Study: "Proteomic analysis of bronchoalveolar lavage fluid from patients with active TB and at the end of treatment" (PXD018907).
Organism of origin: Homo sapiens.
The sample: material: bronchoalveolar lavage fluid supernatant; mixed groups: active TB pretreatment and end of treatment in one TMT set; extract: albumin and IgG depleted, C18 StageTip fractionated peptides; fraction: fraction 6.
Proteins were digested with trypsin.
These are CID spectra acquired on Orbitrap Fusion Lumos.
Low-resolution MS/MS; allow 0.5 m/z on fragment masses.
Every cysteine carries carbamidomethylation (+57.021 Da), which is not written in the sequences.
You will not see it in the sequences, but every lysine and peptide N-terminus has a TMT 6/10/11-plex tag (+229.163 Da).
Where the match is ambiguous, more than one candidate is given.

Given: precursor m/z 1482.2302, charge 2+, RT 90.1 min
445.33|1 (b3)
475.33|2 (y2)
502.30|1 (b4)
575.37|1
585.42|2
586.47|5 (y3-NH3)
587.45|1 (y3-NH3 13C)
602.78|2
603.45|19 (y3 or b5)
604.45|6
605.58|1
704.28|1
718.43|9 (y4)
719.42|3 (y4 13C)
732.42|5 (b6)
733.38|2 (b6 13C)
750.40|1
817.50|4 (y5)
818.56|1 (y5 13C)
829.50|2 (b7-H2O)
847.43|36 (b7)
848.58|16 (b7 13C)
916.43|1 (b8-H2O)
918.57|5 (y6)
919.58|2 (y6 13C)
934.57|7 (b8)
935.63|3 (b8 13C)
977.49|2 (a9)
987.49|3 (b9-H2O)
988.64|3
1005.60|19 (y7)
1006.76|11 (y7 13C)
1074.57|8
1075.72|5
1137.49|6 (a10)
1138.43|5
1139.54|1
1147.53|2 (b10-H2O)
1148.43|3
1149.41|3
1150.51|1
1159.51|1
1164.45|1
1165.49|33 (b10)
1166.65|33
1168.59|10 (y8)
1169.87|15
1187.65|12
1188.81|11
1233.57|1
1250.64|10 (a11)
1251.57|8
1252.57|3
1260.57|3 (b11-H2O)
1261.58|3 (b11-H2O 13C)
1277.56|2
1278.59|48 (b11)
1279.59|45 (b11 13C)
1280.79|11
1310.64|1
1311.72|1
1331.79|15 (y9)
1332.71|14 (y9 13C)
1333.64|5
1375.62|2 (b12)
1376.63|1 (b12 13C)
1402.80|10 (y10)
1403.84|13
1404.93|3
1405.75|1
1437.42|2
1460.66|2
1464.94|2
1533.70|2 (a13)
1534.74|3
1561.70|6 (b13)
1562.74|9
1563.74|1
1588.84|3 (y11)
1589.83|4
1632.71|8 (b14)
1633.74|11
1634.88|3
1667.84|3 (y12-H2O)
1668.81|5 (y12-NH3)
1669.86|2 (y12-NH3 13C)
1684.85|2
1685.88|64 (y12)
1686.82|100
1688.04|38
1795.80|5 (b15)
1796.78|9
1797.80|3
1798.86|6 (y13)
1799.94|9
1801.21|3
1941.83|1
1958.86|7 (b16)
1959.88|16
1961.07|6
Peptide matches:
#1 SGAGTEDSACIPWAYYSTVDQVK [near certain, 99%]
Molecular formula: C125[13C]8H201N29[15N]2O43S
Calculated monoisotopic mass: 2962.4424 Da
Error: +1.2 ppm
Matched intensity: 55%
Bonds covered: 16 of 22
Protein match: Ceruloplasmin (CP, P00450)
Protein's organism: Homo sapiens
Neutral mass: 2962.446 Da